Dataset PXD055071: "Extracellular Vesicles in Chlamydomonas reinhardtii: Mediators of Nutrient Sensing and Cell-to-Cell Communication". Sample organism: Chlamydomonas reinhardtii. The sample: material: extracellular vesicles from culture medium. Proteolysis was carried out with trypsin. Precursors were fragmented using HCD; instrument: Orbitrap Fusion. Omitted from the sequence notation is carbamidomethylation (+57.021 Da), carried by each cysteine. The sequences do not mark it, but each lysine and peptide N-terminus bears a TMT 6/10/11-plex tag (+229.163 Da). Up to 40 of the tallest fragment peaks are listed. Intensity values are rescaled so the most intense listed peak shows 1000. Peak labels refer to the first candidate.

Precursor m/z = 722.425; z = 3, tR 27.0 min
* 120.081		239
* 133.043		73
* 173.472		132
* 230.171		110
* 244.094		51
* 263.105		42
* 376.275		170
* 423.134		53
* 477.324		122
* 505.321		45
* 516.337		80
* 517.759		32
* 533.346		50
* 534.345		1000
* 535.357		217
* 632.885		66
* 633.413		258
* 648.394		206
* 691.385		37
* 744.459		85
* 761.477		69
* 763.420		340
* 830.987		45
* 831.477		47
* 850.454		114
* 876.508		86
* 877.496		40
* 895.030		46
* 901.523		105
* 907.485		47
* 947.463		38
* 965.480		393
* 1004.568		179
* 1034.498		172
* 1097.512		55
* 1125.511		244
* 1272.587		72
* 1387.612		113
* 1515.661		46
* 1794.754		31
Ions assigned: y1+ at 376.275, y2+ at 505.321, y4+ at 691.385, y6+ at 901.523, y12++ at 895.030, b6+ at 907.485, b7++ at 632.885, b11++ at 830.987, imm F at 120.081, imm C(cam) at 133.043, whole tag at 230.171
Call: FCSVIAKPLADEK
Probability correct: 0.90
Chemical formula: C90[13C]12H168N19[15N]3O26S
Share of listed intensity explained: 18%
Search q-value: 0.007
Taxon: Chlamydomonas reinhardtii
Neutral mass: 2164.253 Da
Order not shown by the fragments: C2-A6, P8-L9, A10-D11